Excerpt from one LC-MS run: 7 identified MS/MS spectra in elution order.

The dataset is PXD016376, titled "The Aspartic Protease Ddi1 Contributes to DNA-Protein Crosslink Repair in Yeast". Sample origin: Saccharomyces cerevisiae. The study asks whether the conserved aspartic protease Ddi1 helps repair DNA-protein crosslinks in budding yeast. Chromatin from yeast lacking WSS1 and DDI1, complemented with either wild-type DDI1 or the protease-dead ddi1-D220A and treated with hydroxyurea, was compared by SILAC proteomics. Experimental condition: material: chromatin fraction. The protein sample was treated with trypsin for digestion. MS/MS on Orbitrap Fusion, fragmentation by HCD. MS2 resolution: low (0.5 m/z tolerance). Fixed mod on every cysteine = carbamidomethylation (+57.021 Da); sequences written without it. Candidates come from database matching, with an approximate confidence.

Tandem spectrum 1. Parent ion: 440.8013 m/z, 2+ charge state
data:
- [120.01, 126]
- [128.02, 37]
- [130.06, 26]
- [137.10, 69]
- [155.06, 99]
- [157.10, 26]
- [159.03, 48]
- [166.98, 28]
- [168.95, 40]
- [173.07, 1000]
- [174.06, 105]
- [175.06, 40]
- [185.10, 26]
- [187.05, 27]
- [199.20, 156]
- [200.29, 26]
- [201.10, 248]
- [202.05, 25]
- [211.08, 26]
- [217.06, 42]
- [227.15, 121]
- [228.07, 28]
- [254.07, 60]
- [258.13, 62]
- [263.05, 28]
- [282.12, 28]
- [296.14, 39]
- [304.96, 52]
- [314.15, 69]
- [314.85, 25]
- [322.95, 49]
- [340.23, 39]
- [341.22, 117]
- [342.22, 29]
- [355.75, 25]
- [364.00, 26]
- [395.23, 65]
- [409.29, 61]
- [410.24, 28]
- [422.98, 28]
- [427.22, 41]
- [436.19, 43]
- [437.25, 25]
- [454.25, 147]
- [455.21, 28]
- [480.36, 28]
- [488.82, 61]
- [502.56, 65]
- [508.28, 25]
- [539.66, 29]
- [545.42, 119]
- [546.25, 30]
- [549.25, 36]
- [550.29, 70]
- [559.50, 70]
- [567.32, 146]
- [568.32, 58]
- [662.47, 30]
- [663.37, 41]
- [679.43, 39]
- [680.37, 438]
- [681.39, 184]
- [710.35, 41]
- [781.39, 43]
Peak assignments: [(155.06, "y1+ +K(+8.01)"), (254.07, "y2+ +V"), (341.22, "y3+ +S"), (454.25, "y4+ +L"), (567.32, "y5+ +L"), (680.37, "y6+ +L"), (201.10, "b2+ +SI"), (314.15, "b3+ +L"), (427.22, "b4+ +L"), (137.10, "y1-H2O+"), (550.29, "y5-NH3+"), (662.47, "y6-H2O+"), (663.37, "y6-NH3+"), (296.14, "b3-H2O+"), (409.29, "b4-H2O+"), (173.07, "a2+"), (455.21, "y4+ isotope"), (568.32, "y5+ isotope"), (681.39, "y6+ isotope")]
Suggested sequence: SILLLSVK(+8.01) [99%]
Intensity explained: 58% | Protein match: Actin-related protein 2/3 complex subunit 2 (ARC35, P53731) | Location: 52-59 | Observed mass: 879.588 Da | Residues whose order the peaks leave open: S1-I2

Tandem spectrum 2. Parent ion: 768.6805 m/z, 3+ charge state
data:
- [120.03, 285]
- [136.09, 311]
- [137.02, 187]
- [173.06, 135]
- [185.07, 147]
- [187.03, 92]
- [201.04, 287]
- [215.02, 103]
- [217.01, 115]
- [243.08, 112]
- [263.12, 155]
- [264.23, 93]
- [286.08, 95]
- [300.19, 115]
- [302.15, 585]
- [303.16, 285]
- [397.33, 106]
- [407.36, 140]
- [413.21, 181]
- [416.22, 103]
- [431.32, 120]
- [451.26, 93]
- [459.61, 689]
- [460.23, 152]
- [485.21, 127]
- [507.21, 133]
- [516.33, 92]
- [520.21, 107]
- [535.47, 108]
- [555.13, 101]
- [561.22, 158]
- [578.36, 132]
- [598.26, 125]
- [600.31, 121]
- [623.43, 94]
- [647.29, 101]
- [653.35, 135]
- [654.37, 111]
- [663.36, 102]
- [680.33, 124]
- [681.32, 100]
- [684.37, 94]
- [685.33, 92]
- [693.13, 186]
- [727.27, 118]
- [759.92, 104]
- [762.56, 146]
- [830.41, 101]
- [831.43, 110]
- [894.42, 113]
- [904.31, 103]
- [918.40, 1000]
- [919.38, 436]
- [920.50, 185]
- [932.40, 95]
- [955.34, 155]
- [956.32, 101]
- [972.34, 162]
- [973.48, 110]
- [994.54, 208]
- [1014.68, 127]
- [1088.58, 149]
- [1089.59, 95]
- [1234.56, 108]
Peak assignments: [(185.07, "y1+ +R(+10.01)"), (286.08, "y2+ +T"), (578.36, "y4+ +EY"), (693.13, "y5+ +D"), (918.40, "y7+ +PQ"), (459.61, "y7++"), (516.33, "y8++ +I"), (1088.58, "y9+ +G"), (932.40, "y16++"), (555.13, "b5+"), (727.27, "b7+ +TA"), (972.34, "b9+ +MN"), (535.47, "b10++ +P"), (561.22, "y4-NH3+"), (955.34, "b9-NH3+"), (120.03, "imm F"), (136.09, "imm Y"), (919.38, "y7+ isotope"), (956.32, "b9-NH3+ isotope"), (973.48, "b9+ isotope"), (1089.59, "y9+ isotope")]
Suggested sequence: YGGYNTAMNPFGIPQDEYTR(+10.01) [99%]
Intensity explained: 44% | Protein match: DNA damage-inducible protein 1 (DDI1, P40087) | Location: 141-160 | Observed mass: 2303.020 Da | Residues whose order the peaks leave open: Y1-Y4, T6-A7, M8-N9, P14-Q15, E17-Y18

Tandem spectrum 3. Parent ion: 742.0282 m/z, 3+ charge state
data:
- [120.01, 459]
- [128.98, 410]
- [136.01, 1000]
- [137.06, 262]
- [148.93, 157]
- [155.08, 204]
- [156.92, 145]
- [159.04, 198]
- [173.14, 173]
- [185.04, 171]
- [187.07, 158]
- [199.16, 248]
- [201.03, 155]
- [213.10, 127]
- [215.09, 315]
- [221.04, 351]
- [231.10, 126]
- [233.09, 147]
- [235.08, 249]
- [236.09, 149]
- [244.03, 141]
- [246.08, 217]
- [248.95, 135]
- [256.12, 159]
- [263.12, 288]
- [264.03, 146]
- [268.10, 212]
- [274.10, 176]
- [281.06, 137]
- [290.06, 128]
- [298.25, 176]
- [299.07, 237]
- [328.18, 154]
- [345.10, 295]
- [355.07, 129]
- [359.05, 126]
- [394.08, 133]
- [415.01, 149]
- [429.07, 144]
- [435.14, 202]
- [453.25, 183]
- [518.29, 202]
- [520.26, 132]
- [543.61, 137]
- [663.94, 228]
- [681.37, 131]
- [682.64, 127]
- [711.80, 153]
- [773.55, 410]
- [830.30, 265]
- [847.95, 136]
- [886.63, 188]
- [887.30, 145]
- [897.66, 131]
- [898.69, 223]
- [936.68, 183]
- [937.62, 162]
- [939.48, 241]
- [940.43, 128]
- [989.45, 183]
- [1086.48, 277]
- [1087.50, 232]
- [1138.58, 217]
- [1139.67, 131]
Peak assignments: [(155.08, "y1+ +K(+8.01)"), (268.10, "y2+ +L"), (518.29, "y4+ +HI"), (681.37, "y5+ +Y"), (939.48, "y7+ +EE"), (1086.48, "y8+ +F"), (773.55, "y12++"), (886.63, "y14++ +LI"), (221.04, "b2+ +YG"), (453.25, "b4+ +MT"), (1138.58, "b10+"), (435.14, "b4-H2O+"), (120.01, "imm F"), (136.01, "imm Y"), (940.43, "y7+ isotope"), (1087.50, "y8+ isotope"), (1139.67, "b10+ isotope")]
Suggested sequence: YGMTLISDQEFEEYHILK(+8.01) [99%]
Intensity explained: 36% | Protein match: Nuclear migration protein NUM1 (NUM1, Q00402) | Location: 2234-2251 | Observed mass: 2223.063 Da | Residues whose order the peaks leave open: Y1-G2, M3-T4, S7-E10, H15-I16

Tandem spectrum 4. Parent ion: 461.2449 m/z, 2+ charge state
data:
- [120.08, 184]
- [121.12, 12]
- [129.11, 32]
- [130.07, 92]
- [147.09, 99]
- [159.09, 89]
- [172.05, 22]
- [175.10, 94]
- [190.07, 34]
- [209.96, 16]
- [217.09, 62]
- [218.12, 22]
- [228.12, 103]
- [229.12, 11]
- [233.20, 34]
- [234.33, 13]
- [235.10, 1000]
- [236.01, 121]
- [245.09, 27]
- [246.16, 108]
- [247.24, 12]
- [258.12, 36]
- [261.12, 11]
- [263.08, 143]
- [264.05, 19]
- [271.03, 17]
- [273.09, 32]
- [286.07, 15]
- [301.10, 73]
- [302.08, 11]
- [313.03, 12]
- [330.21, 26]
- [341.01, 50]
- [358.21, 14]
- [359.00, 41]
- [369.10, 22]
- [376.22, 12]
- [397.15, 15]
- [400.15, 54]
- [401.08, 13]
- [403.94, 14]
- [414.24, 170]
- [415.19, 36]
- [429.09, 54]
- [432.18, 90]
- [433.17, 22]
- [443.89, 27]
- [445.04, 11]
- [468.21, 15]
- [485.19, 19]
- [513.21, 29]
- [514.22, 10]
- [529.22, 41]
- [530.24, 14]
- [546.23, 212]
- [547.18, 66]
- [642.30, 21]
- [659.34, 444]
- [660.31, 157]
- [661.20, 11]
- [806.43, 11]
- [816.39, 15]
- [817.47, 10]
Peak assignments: [(147.09, "y1+ +K"), (246.16, "y2+ +V"), (432.18, "y3+ +W"), (546.23, "y4+ +N"), (659.34, "y5+ +L"), (330.21, "y5++"), (263.08, "b2+ +DF"), (129.11, "y1-H2O+"), (130.07, "y1-NH3+"), (228.12, "y2-H2O+"), (414.24, "y3-H2O+"), (529.22, "y4-NH3+"), (642.30, "y5-NH3+"), (245.09, "b2-H2O+"), (235.10, "a2+"), (120.08, "imm F"), (159.09, "imm W"), (433.17, "y3+ isotope"), (530.24, "y4-NH3+ isotope"), (547.18, "y4+ isotope"), (660.31, "y5+ isotope")]
Suggested sequence: DFLNWVK [99%]
Intensity explained: 73% | Observed mass: 920.475 Da | Residues whose order the peaks leave open: D1-F2

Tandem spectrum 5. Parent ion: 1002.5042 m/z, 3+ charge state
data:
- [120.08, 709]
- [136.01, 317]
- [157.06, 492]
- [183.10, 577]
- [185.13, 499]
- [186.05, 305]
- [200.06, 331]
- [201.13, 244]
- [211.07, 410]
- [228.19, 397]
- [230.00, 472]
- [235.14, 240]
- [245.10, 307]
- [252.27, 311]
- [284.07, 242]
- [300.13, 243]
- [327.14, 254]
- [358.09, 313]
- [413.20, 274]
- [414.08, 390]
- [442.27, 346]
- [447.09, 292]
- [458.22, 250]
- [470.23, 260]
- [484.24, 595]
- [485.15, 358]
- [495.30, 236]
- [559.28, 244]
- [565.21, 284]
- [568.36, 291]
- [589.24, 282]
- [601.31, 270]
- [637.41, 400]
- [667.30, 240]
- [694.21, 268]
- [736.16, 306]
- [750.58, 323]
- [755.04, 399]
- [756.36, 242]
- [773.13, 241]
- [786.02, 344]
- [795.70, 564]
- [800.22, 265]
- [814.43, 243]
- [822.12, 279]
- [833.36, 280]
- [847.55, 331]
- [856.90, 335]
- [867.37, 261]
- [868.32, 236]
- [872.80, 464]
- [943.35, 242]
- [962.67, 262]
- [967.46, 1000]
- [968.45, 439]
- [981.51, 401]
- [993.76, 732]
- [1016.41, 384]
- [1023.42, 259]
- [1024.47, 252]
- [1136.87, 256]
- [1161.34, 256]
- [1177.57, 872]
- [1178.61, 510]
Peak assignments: [(157.06, "y3++ +ASK(+8.01)"), (442.27, "y4+ +E"), (967.46, "y9+"), (484.24, "y9++"), (1177.57, "y11+ +PL"), (589.24, "y11++"), (667.30, "y13++ +GV"), (867.37, "y17++"), (327.14, "b5++"), (1016.41, "b8+ +HLI"), (601.31, "b11++ +GGA"), (235.14, "a2+"), (120.08, "imm F"), (968.45, "y9+ isotope"), (1178.61, "y11+ isotope")]
Suggested sequence: FDFENHLIGGAAIDATGVPLPDEALEASK(+8.01) [90%]
Intensity explained: 30% | Protein match: 3-isopropylmalate dehydrogenase (LEU2, P04173) | Location: 39-67 | Observed mass: 3004.491 Da | Residues whose order the peaks leave open: F1-N5, H6-I8, G9-A11, I13-T16, G17-V18, P19-L20, P21-L25, A27-K29

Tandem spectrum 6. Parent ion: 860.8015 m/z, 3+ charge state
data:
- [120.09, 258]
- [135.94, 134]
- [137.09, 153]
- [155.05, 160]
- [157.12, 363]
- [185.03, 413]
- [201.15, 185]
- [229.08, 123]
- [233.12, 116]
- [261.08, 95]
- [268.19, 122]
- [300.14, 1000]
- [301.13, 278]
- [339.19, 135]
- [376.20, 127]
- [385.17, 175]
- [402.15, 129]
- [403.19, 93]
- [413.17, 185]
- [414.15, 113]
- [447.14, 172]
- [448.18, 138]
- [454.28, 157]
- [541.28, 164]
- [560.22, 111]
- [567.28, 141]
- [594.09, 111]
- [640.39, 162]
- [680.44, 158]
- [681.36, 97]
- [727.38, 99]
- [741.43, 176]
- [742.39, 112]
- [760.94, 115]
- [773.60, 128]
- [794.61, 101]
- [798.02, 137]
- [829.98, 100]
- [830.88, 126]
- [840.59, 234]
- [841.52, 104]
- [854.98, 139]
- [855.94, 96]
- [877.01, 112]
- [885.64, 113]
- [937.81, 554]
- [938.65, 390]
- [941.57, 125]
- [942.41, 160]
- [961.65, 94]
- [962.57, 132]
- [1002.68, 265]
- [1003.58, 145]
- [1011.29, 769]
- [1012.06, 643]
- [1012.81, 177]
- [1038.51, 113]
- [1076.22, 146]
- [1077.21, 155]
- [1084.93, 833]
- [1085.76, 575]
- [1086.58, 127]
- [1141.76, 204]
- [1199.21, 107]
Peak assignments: [(155.05, "y1+ +K(+8.01)"), (268.19, "y2+ +L"), (339.19, "y3+ +A"), (454.28, "y4+ +D"), (567.28, "y5+ +L"), (680.44, "y6+ +L"), (1038.51, "y10+"), (829.98, "y15++"), (937.81, "y17++ +SQ"), (1011.29, "y18++ +F"), (1084.93, "y19++ +F"), (185.03, "b2+ +IA"), (300.14, "b3+ +D"), (413.17, "b4+ +L"), (560.22, "b5+ +F"), (137.09, "y1-H2O+"), (157.12, "a2+"), (385.17, "a4+"), (854.98, "precursor-H2O+++"), (120.09, "imm F")]
Suggested sequence: IADLFFSQNHIQQGTSLLLDALK(+8.01) [99%]
Intensity explained: 45% | Protein match: Clathrin heavy chain (CHC1, P22137) | Location: 555-577 | Observed mass: 2579.383 Da | Residues whose order the peaks leave open: I1-A2, S7-Q8, N9-Q13, G14-L17

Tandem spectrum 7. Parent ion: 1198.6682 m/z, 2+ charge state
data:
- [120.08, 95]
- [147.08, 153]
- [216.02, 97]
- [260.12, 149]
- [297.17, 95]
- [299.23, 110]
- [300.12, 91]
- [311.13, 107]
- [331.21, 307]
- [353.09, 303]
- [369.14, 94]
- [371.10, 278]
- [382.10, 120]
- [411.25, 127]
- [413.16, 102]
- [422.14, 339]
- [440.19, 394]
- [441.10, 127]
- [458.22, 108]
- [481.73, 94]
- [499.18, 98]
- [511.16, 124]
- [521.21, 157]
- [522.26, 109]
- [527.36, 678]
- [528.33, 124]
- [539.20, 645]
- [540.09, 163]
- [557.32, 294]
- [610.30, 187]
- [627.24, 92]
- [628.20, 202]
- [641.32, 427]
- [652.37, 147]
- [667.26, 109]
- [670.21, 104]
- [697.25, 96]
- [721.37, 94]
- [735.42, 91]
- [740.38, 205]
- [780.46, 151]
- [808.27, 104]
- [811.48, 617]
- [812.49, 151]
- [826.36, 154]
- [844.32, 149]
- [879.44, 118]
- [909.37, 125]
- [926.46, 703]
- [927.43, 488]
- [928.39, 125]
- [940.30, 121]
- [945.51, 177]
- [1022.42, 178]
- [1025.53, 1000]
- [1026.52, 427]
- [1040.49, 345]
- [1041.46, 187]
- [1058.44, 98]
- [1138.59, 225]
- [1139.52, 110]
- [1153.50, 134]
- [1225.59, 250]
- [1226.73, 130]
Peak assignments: [(147.08, "y1+ +K"), (260.12, "y2+ +I"), (331.21, "y3+ +A"), (527.36, "y5+ +PV"), (641.32, "y6+ +N"), (740.38, "y7+ +V"), (811.48, "y8+ +A"), (926.46, "y9+ +N(+0.98)"), (1025.53, "y10+ +V"), (1138.59, "y11+ +I"), (1225.59, "y12+ +S"), (371.10, "b3+ +EIQ"), (458.22, "b4+ +S"), (557.32, "b5+ +V"), (628.20, "b6+ +A"), (844.32, "b8+ +SE"), (945.51, "b9+ +T"), (1058.44, "b10+ +L"), (413.16, "y4-NH3+"), (353.09, "b3-H2O+"), (440.19, "b4-H2O+"), (539.20, "b5-H2O+"), (610.30, "b6-H2O+"), (697.25, "b7-H2O+"), (826.36, "b8-H2O+"), (1040.49, "b10-H2O+"), (1153.50, "b11-H2O+"), (528.33, "y5+ isotope"), (540.09, "b5-H2O+ isotope"), (812.49, "y8+ isotope"), (927.43, "y9+ isotope"), (1026.52, "y10+ isotope"), (1139.52, "y11+ isotope"), (1226.73, "y12+ isotope")]
Suggested sequence: EIQSVASETLISIVN(+0.98)AVNPVAIK [95%]
Intensity explained: 73% | Protein match: Elongation factor 3A (YEF3, P16521) | Location: 105-127 | Observed mass: 2395.322 Da | Residues whose order the peaks leave open: E1-Q3, S7-E8, P19-V20